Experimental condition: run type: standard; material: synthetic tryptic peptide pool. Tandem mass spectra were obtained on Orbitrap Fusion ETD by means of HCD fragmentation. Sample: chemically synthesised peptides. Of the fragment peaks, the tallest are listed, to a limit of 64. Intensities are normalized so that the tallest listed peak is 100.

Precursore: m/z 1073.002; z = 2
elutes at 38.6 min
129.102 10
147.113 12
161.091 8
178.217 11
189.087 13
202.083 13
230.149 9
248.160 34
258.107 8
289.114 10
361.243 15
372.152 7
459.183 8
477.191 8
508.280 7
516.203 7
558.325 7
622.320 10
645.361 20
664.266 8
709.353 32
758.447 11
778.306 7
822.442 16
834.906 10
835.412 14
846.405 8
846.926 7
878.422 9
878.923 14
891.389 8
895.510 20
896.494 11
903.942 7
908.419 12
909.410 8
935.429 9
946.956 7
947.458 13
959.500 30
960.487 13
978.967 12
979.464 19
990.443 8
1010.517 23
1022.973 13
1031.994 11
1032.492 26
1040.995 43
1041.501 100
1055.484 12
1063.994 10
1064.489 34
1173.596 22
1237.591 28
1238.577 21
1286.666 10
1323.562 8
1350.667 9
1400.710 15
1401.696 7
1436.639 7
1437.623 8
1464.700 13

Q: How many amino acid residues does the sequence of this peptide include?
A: Residue count: 19.

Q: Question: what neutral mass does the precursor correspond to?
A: 2143.989 Da, calculated as (m/z − 1.00728) × 2.

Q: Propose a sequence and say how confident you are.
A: TSSNSGFNLYDHLSNM(+15.99)LTK [secure, 99%]

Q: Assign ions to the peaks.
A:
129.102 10 [y1-H2O+]
147.113 12 [y1+]
161.091 8 [a2+]
178.217 11 [none]
189.087 13 [b2+]
202.083 13 [int. SN]
230.149 9 [y2-H2O+]
248.160 34 [y2+]
258.107 8 [b3-H2O+]
289.114 10 [int. SSN]
361.243 15 [y3+]
372.152 7 [b4-H2O+]
459.183 8 [b5-H2O+]
477.191 8 [b5+]
508.280 7 [y4+]
516.203 7 [b6-H2O+]
558.325 7 [y5-CH4SO+]
622.320 10 [y5+]
645.361 20 [y6-CH4SO+]
664.266 8 [b7-NH3+]
709.353 32 [y6+]
758.447 11 [y7-CH4SO+]
778.306 7 [b8-NH3+]
822.442 16 [y7+]
834.906 10 [y14++]
835.412 14 [y14++ isotope]
846.405 8 [none]
846.926 7 [none]
878.422 9 [y15++]
878.923 14 [y15++ isotope]
891.389 8 [b9-NH3+]
895.510 20 [y8-CH4SO+]
896.494 11 [none]
903.942 7 [none]
908.419 12 [b9+]
909.410 8 [b9+ isotope]
935.429 9 [y16++]
946.956 7 [y17-CH4SO++]
947.458 13 [y17-CH4SO++ isotope]
959.500 30 [y8+]
960.487 13 [y8+ isotope]
978.967 12 [y17++]
979.464 19 [y17++ isotope]
990.443 8 [none]
1010.517 23 [y9-CH4SO+]
1022.973 13 [none]
1031.994 11 [none]
1032.492 26 [none]
1040.995 43 [p-CH4SO++]
1041.501 100 [p-CH4SO++ isotope]
1055.484 12 [none]
1063.994 10 [p-H2O++]
1064.489 34 [p-NH3++]
1173.596 22 [y10-CH4SO+]
1237.591 28 [y10+]
1238.577 21 [y10+ isotope]
1286.666 10 [y11-CH4SO+]
1323.562 8 [b12+]
1350.667 9 [y11+]
1400.710 15 [y12-CH4SO+]
1401.696 7 [y12-CH4SO+ isotope]
1436.639 7 [b13+]
1437.623 8 [b13+ isotope]
1464.700 13 [y12+]

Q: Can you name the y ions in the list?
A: y1, y2, y3, y4, y5, y6, y7, y8, y10, y11, y12, y14, y15, y16 and y17.